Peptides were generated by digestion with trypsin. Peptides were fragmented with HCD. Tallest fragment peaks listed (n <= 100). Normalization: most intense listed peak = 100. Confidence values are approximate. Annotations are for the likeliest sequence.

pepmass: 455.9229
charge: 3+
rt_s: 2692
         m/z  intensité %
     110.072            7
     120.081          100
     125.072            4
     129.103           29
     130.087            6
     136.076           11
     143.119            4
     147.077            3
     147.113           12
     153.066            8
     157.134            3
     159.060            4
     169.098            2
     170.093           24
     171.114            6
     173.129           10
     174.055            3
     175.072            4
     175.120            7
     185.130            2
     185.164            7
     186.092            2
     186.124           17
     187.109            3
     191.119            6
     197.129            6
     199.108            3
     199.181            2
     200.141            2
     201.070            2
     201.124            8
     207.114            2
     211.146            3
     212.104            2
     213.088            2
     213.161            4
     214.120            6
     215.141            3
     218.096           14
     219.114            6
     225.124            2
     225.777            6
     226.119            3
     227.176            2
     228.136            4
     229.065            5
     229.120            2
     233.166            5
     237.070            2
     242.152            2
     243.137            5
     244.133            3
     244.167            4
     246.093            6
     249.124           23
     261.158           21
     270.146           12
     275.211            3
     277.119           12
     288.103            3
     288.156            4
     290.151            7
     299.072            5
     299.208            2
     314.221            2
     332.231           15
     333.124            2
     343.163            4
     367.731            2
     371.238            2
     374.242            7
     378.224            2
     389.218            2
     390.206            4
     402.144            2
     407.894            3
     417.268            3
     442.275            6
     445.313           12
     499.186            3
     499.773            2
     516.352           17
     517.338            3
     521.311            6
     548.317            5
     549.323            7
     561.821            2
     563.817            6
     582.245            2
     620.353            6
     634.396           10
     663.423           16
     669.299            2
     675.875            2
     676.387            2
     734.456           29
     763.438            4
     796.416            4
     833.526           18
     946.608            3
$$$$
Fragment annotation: 147.113 y1 | 275.211 y2 | 332.231 y3 | 445.313 y4 | 516.352 y5 | 663.423 y6 | 734.456 y7 | 367.731 y7²⁺ | 833.526 y8 | 417.268 y8²⁺ | 946.608 y9 | 246.093 b2 | 333.124 b3 | 129.103 y1-H2O | 130.087 y1-NH3 | 314.221 y3-H2O | 229.065 b2-NH3 | 402.144 b4-H2O | 218.096 a2 | 242.152 int. AIG | 270.146 int. SSL-H2O | 288.156 int. SSL | 290.151 int. AFA | 299.208 int. IGK | 389.218 int. VAFA | 120.081 imm F
Matches:
1. NMSSLVAFAIGKK | 99%
Chemical formula: C61H104N16O17S; Calculated monoisotopic mass: 1364.7486 Da; Mass error: -1.3 ppm; Intensity explained: 46%; Bonds covered: 11 of 12; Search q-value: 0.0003; Precursor neutral mass: 1364.747 Da